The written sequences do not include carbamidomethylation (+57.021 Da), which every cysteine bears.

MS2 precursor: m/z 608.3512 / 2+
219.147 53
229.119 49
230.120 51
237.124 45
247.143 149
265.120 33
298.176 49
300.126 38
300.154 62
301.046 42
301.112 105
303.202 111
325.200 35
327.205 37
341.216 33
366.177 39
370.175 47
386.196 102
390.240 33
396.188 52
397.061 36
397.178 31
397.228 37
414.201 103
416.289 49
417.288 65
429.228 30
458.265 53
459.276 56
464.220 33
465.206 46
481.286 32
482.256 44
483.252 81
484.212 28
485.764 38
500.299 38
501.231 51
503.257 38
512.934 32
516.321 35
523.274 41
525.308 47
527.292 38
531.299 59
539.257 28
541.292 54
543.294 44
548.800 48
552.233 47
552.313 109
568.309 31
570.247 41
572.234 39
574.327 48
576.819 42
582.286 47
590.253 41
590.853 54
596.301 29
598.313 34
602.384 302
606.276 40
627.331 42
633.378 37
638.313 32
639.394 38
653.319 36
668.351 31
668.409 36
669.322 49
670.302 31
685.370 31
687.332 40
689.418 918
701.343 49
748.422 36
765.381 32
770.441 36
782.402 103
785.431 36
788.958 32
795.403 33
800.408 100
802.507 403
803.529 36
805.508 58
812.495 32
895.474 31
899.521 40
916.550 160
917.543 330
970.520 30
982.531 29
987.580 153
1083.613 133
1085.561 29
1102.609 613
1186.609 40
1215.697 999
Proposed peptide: IN[Deamidated]ANLSSVIGVK (prob. 0.99)
Elemental formula: C53H94N14O18
Cleavages seen: 10 of 11
Observed mass: 1214.688 Da
Stretches of unproven order: V11-K12
Fragment matches:
* 303.202 = y3
* 416.289 = y4
* 602.384 = y6
* 689.418 = y7
* 802.507 = y8
* 916.550 = y9
* 987.580 = y10
* 1102.609 = y11
* 229.119 = b2
* 300.154 = b3
* 414.201 = b4
* 527.292 = b5
* 701.343 = b7
* 800.408 = b8
* 970.520 = b10
* 899.521 = y9-NH3
* 543.294 = y11-NH3²⁺
* 396.188 = b4-H2O
* 397.178 = b4-NH3
* 596.301 = b6-H2O
* 782.402 = b8-H2O
* 895.474 = b9-H2O
* 1215.697 = precursor
* 301.112 = N[Deamidated]AN internal

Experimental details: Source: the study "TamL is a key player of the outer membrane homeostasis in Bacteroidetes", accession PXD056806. The analysed material came from Flavobacterium johnsoniae. Sample conditions: medium: CYE medium. The sample was digested using trypsin. Note that the instrument was timsTOF Pro.